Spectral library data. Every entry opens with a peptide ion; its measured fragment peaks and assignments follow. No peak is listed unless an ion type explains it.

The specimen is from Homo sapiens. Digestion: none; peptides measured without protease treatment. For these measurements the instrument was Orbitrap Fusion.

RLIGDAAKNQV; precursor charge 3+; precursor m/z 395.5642
86.097	111	imm. L/I
88.039	34	imm. D
118.086	65	y(1)
173.056	40	GD internal
200.140	31	AK internal
229.119	36	y(2)-NH3
242.198	96	a(2)
243.109	29	NQ internal
243.146	33	KN internal
253.166	48	b(2)-NH3
270.193	237	b(2)
343.162	61	y(3)-NH3
355.282	117	a(3)
383.277	190	b(3)
412.304	36	a(4)
440.299	204	b(4)
471.257	123	y(4)-NH3
488.284	93	y(4)
525.297	30	b(10)-H2O++
538.300	90	b(5)-NH3
542.295	156	y(5)-NH3
555.326	999	b(5)
559.321	134	y(5)
608.353	25	b(6)-H2O
613.331	95	y(6)-NH3
626.363	370	b(6)
630.358	60	y(6)
669.405	98	a(7)
679.390	41	b(7)-H2O
697.400	234	b(7)
825.495	64	b(8)
921.527	95	b(9)-H2O
939.540	113	b(9)
1050.574	216	b(10)-NH3
1067.597	480	b(10)
Assignment confidence: 99%

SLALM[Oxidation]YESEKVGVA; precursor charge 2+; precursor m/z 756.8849
173.128	48	a(2)
201.123	44	b(2)
272.160	52	b(3)
385.245	11	b(4)
473.306	15	y(5)
662.826	15	b(12)++
689.381	22	y(7)
818.425	25	y(8)
981.490	37	y(9)
1040.461	18	b(9)
1128.520	51	y(10)
1267.617	16	b(11)
1312.648	13	y(12)
1324.643	23	b(12)
1395.713	21	a(13)
1423.715	172	b(13)
1512.761	999	precursor
Assignment confidence: 99%

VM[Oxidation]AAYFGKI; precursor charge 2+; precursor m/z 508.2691
84.081	42	imm. K-NH3
86.097	163	imm. L/I
120.081	24	imm. F
132.102	19	y(1)
136.076	53	imm. Y
183.113	27	b(2)-CH4SO
247.112	47	b(2)
260.198	16	y(2)
290.117	10	M[Oxidation]AA internal
306.145	11	AAY internal
317.220	27	y(3)
318.150	26	b(3)
389.185	14	b(4)
464.290	17	y(4)
476.270	13	precursor-CH4SO++
627.353	30	y(5)
698.391	20	y(6)
769.425	156	y(7)
884.441	10	b(8)
916.463	25	y(8)
1015.533	999	precursor
Assignment confidence: 99%

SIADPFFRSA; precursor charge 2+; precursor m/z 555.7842
86.096	416	imm. L/I
120.081	79	imm. F
173.129	513	a(2)
201.124	258	b(2)
213.087	28	DP internal
217.134	41	PF-CO internal
245.128	31	PF internal
272.161	49	b(3)
387.188	73	b(4)
480.258	27	y(4)
548.301	21	PFFR internal
627.326	59	y(5)
707.349	21	y(6)-NH3
724.377	979	y(6)
822.382	25	y(7)-NH3
839.403	165	y(7)
910.441	576	y(8)
1110.561	999	precursor
Assignment confidence: 99%